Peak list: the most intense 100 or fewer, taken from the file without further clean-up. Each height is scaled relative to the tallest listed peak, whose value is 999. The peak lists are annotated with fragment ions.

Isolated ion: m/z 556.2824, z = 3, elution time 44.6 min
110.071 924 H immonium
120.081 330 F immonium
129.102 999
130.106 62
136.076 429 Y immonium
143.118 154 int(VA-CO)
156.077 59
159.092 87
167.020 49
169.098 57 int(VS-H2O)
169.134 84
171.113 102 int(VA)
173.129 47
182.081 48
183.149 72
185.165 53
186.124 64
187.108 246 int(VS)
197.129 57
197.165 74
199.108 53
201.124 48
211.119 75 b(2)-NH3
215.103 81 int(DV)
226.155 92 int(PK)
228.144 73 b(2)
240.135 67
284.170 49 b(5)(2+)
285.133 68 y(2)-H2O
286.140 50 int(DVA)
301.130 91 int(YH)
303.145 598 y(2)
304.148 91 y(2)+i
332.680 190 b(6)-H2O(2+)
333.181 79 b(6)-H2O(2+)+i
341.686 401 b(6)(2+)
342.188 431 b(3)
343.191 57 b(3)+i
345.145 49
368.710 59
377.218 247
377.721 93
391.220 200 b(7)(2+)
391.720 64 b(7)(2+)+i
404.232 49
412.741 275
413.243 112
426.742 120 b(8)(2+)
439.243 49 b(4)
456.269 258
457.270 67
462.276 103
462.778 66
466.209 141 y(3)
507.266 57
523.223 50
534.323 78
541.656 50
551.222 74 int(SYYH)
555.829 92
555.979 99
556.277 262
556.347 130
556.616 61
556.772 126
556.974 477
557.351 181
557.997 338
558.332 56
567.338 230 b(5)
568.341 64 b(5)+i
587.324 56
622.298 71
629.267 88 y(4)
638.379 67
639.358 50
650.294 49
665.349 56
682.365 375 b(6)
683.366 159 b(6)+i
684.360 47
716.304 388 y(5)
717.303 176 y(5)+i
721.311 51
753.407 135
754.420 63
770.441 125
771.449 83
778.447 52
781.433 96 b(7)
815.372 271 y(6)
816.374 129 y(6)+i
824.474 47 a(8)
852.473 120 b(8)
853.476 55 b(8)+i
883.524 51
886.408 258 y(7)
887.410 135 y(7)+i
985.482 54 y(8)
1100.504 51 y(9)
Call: ARNPKDVAVSYYHF - very high, 99%
Modifications: none
Precursor error: -0.6 ppm
Bond coverage: 11 of 13
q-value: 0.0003
Stretches of unproven order: A1-R2, H13-F14

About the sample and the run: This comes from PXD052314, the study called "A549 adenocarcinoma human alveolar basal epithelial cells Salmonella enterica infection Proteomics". Species listed for the study: Escherichia coli and Homo sapiens. Sample preparation did not include digestion with a protease. Note that the data were acquired on Orbitrap Exploris 480 with HCD fragmentation.